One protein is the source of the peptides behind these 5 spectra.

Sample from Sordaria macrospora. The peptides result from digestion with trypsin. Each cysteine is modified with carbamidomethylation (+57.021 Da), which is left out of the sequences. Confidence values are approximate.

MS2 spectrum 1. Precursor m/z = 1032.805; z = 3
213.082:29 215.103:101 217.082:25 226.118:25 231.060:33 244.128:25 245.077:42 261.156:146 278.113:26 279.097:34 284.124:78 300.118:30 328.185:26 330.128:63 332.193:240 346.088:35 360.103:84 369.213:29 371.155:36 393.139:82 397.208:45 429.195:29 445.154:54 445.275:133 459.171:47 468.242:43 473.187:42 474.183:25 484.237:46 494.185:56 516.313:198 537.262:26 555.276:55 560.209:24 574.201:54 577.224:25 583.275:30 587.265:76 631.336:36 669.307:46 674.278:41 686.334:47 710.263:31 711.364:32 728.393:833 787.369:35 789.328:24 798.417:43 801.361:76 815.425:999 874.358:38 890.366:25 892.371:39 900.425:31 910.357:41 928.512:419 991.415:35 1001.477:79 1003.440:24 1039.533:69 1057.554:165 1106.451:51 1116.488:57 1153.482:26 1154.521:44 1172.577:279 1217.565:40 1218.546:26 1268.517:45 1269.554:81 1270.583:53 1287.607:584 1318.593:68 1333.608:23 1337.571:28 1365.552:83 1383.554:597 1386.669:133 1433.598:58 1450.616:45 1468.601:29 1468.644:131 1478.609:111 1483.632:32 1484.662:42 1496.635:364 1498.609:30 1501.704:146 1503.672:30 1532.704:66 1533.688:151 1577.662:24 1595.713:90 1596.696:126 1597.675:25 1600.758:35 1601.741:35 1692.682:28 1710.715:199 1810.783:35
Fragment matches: [(215.10, "int VD"), (217.08, "int DT"), (231.06, "int DD"), (244.13, "y2-NH3"), (245.08, "int DE"), (261.16, "y2"), (278.11, "b3"), (279.10, "int YD"), (284.12, "int PDA"), (300.12, "int SPD"), (328.19, "int DIV"), (330.13, "int DVD"), (332.19, "y3"), (346.09, "int DDD"), (360.10, "int DDE"), (371.16, "int SPDA"), (393.14, "b4"), (397.21, "int PDAL"), (429.20, "int VDVD"), (445.15, "int DVDD"), (445.28, "y4"), (459.17, "int DDDI"), (468.24, "int PDALA"), (473.19, "int DDEL"), (474.18, "int KDDD"), (494.19, "b5"), (516.31, "y5"), (577.22, "b6-H2O"), (631.34, "y6"), (710.26, "b7"), (711.36, "y7-NH3"), (728.39, "y7"), (815.43, "y8"), (892.37, "b9-H2O"), (928.51, "y9"), (1039.53, "y10-H2O"), (1057.55, "y10"), (1172.58, "y11"), (1268.52, "b12"), (1270.58, "y12-NH3"), (1287.61, "y12"), (1365.55, "b13-H2O"), (1383.55, "b13"), (1386.67, "y13"), (1468.64, "a14"), (1478.61, "b14-H2O"), (1484.66, "y14-NH3"), (1496.64, "b14"), (1501.70, "y14"), (1595.71, "b15"), (1600.76, "y15"), (1710.72, "b16")]
Candidate peptides:
1) GGYDTTDSLKDDDIVDVDDELSPDALANK [0.99]

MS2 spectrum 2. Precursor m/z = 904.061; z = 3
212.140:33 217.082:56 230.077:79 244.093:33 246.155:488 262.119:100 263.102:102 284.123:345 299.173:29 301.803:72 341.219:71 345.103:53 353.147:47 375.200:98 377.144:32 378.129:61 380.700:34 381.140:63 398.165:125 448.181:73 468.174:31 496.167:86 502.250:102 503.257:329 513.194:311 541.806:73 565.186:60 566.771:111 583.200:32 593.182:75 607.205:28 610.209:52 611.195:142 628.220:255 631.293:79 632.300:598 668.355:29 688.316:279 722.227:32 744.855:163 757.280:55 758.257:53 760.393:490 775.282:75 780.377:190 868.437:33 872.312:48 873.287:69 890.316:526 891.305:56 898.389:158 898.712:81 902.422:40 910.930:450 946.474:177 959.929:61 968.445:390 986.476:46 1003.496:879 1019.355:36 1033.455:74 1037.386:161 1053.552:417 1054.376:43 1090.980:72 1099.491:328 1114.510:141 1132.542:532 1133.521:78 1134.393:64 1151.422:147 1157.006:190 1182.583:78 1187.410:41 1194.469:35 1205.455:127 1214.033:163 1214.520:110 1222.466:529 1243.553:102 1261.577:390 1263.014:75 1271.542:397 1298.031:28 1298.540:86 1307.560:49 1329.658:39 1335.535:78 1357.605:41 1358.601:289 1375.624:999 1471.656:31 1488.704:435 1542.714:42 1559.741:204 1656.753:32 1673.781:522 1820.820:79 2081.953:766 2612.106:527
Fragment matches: [(230.08, "int DN"), (244.09, "int NE"), (246.16, "y2"), (262.12, "int FN"), (263.10, "int DF"), (284.12, "b3"), (299.17, "int NAL"), (345.10, "int DND"), (375.20, "y3"), (377.14, "int DFN"), (378.13, "int DDF"), (380.70, "y6++"), (381.14, "b4-NH3"), (398.17, "b4"), (448.18, "int DFNA"), (496.17, "b5-NH3"), (502.25, "y8++"), (503.26, "y4"), (513.19, "b5"), (566.77, "y9++"), (610.21, "b6-H2O"), (611.20, "b6-NH3"), (628.22, "b6"), (631.29, "y10++"), (632.30, "y5"), (688.32, "y11++"), (744.86, "y12++"), (757.28, "b7-H2O"), (758.26, "b7-NH3"), (760.39, "y6"), (775.28, "b7"), (780.38, "y13++"), (872.31, "b8-H2O"), (873.29, "b8-NH3"), (890.32, "b8"), (898.39, "p-NH3+++"), (902.42, "y15-NH3++"), (910.93, "y15++"), (946.47, "y7"), (959.93, "y16-NH3++"), (968.45, "y16++"), (986.48, "y8-NH3"), (1003.50, "y8"), (1033.46, "y17-NH3++"), (1037.39, "b9"), (1090.98, "y18-NH3++"), (1099.49, "y18++"), (1132.54, "y9"), (1134.39, "b10-NH3"), (1151.42, "b10"), (1157.01, "y19++"), (1194.47, "a11"), (1214.03, "y20++"), (1222.47, "b11"), (1261.58, "y10"), (1263.01, "y21-NH3++"), (1271.54, "y21++"), (1298.54, "y22-NH3++"), (1307.56, "a12"), (1335.54, "b12"), (1357.61, "y11-H2O"), (1358.60, "y11-NH3"), (1375.62, "y11"), (1488.70, "y12"), (1542.71, "y13-NH3"), (1559.74, "y13"), (1656.75, "y14-NH3"), (1673.78, "y14")]
Candidate peptides:
1) PADNDDFDFNALNEEGWKEQEAR [0.99]

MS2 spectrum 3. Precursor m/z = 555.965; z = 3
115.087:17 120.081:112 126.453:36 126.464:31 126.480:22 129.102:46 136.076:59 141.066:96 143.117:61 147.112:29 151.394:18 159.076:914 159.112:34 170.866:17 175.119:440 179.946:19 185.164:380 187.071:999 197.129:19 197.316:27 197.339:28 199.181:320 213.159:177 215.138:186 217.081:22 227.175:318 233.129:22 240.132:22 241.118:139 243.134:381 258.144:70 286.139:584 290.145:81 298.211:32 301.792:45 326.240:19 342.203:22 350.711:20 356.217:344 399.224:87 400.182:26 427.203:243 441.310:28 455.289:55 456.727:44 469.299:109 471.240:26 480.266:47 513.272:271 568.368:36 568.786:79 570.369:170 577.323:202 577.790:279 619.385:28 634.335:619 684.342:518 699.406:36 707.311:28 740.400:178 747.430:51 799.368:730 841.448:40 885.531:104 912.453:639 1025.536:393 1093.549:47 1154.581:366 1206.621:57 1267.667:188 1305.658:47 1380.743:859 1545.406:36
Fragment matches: [(159.08, "a2"), (175.12, "y1"), (185.16, "int VI-CO"), (187.07, "b2"), (199.18, "int IL-CO"), (213.16, "int VI"), (215.14, "int LE-CO"), (227.18, "int IL"), (243.13, "int LE"), (258.14, "a3"), (286.14, "b3"), (290.15, "y2"), (342.20, "int LLD"), (356.22, "int ILE"), (399.22, "b4"), (427.20, "y3"), (455.29, "int VILE"), (456.73, "y7++"), (469.30, "int ILEL"), (513.27, "y8++"), (568.79, "y9-H2O++"), (577.79, "y9++"), (634.34, "y10++"), (684.34, "y5"), (799.37, "y6"), (912.45, "y7"), (1025.54, "y8"), (1154.58, "y9"), (1267.67, "y10"), (1380.74, "y11")]
Candidate peptides:
1) DAVILELLDKEHDR [0.99]

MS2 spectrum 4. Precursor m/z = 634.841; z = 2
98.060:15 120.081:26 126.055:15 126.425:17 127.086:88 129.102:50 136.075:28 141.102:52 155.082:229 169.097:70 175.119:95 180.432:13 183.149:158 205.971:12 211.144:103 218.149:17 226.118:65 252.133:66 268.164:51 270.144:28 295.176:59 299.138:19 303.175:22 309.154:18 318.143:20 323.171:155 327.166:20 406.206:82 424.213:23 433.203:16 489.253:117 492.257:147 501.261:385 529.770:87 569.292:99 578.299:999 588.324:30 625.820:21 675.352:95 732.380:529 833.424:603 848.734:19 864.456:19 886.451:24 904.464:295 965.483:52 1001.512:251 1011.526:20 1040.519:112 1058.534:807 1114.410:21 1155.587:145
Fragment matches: [(127.09, "int PG-CO"), (141.10, "int PA-CO"), (155.08, "int PG"), (169.10, "int PA"), (175.12, "y1"), (183.15, "a2"), (211.14, "b2"), (226.12, "int GPA"), (252.13, "int PGP"), (268.16, "b3"), (270.14, "int PAT"), (303.18, "y2"), (323.17, "int PGPA"), (327.17, "int GPAT"), (489.25, "y3"), (492.26, "y9-H2O++"), (501.26, "y9++"), (529.77, "y10++"), (569.29, "y11-H2O++"), (578.30, "y11++"), (588.32, "y4"), (675.35, "y5"), (732.38, "y6"), (833.42, "y7"), (886.45, "y8-H2O"), (904.46, "y8"), (1001.51, "y9"), (1040.52, "y10-H2O"), (1058.53, "y10"), (1155.59, "y11")]
Candidate peptides:
1) IPGPATGSVWQR [0.99]

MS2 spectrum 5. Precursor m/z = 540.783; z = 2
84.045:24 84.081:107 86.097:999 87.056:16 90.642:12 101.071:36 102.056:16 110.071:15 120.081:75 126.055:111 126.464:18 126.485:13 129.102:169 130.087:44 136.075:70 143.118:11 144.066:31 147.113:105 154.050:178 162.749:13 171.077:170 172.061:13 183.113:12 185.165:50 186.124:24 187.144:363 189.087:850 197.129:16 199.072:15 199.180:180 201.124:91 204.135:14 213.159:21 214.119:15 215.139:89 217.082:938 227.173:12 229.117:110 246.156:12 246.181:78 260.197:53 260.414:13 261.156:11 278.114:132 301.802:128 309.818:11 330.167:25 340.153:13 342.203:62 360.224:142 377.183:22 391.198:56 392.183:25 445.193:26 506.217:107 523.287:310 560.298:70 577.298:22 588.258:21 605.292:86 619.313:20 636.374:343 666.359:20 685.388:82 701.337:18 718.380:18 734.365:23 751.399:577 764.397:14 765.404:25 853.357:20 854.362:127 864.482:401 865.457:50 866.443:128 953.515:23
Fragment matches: [(84.05, "imm(E-H2O)"), (84.08, "imm(K-NH3)"), (86.10, "imm(L/I)"), (87.06, "imm(N)"), (102.06, "imm(E)"), (129.10, "y1-H2O"), (130.09, "y1-NH3"), (136.08, "imm(Y)"), (147.11, "y1"), (186.12, "int NV-CO"), (189.09, "a2"), (199.07, "b2-H2O"), (201.12, "int ID-CO"), (214.12, "int NV"), (217.08, "b2"), (229.12, "int ID"), (246.18, "y2"), (278.11, "int YN"), (330.17, "b3"), (342.20, "int IDI"), (360.22, "y3"), (377.18, "int YNV"), (391.20, "int IYN"), (392.18, "int DIY"), (445.19, "b4"), (523.29, "y4"), (636.37, "y5"), (734.37, "y6-NH3"), (751.40, "y6"), (864.48, "y7")]
Candidate peptides:
1) SEIDIYNVK [0.99]

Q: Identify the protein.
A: Transcription initiation factor TFIID subunit 1 histone acetyltransferase domain-containing protein (SMACR_05803, A0A8S8ZGE4).

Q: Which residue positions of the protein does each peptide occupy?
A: PADNDDFDFNALNEEGWKEQEAR (2-24), IPGPATGSVWQR (245-256), GGYDTTDSLKDDDIVDVDDELSPDALANK (767-795), SEIDIYNVK (986-994), DAVILELLDKEHDR (1002-1015).

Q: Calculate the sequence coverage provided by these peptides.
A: Coverage by residue: 87 of 1118 (8%).